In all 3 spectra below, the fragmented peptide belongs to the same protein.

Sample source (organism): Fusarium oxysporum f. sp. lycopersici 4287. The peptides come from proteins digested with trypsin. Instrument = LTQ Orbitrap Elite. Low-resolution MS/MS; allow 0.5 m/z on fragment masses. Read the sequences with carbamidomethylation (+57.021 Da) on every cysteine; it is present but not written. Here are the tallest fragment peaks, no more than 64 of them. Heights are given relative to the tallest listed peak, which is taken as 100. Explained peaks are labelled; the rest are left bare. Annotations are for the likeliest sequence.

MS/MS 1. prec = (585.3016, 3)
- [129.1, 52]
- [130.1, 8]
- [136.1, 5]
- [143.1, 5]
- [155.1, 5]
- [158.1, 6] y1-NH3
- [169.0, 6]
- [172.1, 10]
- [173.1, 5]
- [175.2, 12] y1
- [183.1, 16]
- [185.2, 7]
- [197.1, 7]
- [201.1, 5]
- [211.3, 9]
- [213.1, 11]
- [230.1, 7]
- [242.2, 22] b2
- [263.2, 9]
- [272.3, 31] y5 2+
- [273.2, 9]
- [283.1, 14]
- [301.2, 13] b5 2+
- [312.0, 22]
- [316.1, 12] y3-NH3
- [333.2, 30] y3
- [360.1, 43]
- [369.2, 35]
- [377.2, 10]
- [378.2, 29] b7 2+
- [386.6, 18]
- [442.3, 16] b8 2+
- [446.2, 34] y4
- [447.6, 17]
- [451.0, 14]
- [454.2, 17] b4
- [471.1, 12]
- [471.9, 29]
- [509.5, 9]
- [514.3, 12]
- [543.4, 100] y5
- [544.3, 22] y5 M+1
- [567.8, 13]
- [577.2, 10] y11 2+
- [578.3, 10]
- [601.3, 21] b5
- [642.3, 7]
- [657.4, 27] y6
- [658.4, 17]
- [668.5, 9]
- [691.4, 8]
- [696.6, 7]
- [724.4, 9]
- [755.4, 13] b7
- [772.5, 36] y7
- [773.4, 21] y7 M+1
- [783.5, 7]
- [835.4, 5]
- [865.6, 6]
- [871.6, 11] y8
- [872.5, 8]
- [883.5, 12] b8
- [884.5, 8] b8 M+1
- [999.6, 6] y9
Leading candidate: KLPDM[+15.9949]PGQVDNPLTGR (prob. 99%)

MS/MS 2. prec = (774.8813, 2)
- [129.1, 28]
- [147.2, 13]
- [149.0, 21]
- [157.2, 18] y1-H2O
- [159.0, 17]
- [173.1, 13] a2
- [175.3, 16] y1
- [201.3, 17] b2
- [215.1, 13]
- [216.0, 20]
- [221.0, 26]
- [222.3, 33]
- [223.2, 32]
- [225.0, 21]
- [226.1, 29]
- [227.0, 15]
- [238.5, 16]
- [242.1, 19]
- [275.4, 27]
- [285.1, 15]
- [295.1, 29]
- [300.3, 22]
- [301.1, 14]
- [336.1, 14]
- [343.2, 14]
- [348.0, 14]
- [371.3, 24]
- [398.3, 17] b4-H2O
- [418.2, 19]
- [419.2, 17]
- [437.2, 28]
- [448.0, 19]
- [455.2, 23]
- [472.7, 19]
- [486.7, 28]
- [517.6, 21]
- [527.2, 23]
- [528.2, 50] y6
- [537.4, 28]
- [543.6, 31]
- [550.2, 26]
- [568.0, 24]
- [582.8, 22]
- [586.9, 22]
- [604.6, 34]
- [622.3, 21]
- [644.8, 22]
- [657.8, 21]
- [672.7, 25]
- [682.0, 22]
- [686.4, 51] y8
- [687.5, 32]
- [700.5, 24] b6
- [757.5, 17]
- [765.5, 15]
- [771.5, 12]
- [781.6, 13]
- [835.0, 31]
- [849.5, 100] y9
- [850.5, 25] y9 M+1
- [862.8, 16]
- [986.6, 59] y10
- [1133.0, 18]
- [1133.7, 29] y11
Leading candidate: SLNTFHYASGPAAGR (prob. 99%)

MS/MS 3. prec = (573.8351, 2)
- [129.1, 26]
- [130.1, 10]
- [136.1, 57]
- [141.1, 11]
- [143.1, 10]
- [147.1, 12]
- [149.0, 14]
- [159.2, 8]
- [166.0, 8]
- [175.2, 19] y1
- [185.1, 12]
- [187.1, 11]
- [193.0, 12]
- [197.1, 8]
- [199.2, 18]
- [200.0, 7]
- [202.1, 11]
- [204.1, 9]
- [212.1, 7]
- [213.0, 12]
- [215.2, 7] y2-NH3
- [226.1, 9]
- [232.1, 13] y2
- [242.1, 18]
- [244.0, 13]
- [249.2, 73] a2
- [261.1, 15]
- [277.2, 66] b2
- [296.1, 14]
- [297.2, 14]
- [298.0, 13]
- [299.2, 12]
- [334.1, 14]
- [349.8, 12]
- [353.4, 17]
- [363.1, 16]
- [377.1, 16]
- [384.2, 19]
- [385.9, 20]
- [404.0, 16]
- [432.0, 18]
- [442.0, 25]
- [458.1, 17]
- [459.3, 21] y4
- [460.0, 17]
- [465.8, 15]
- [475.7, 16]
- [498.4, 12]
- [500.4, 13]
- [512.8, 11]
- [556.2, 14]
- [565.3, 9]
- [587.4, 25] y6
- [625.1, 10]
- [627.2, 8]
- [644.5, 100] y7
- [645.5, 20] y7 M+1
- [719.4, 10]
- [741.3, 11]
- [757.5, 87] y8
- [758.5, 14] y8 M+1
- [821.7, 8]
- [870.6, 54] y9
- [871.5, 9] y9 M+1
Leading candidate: YLILGGAQVGR (prob. 99%)

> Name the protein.
WSC domain-containing protein (FOXG_13095, A0A0J9WSF2).

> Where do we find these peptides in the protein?
SLNTFHYASGPAAGR (378-392), KLPDMPGQVDNPLTGR (601-616), YLILGGAQVGR (691-701).

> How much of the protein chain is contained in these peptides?
Of 902 residues, they cover 42 (5%).